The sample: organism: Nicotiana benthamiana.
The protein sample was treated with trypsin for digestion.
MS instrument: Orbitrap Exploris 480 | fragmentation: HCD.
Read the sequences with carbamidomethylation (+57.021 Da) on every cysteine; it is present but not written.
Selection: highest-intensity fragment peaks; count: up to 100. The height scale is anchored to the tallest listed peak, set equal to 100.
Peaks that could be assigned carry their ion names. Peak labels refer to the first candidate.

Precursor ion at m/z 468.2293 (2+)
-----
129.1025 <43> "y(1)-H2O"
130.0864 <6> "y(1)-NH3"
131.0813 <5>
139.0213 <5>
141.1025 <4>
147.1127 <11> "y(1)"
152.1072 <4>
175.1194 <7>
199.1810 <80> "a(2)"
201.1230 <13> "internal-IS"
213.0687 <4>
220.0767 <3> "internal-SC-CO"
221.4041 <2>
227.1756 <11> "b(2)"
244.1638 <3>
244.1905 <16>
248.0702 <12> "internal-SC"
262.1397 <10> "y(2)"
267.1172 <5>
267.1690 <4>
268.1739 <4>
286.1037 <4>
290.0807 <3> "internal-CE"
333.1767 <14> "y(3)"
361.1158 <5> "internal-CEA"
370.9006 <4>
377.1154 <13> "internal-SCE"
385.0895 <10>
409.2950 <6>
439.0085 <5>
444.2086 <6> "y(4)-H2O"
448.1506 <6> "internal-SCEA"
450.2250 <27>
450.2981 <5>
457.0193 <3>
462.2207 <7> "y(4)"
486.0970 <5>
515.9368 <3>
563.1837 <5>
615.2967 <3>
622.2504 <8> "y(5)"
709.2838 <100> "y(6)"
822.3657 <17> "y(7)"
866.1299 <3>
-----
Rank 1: LISCEADK (confidence 0.99)
PTMs: only the fixed ones | Calculated monoisotopic mass: 934.4430 Da | Precursor error: +1.1 ppm | Intensity explained: 71% | Cleavages seen: 7 of 7 | Residues the ladder does not order: none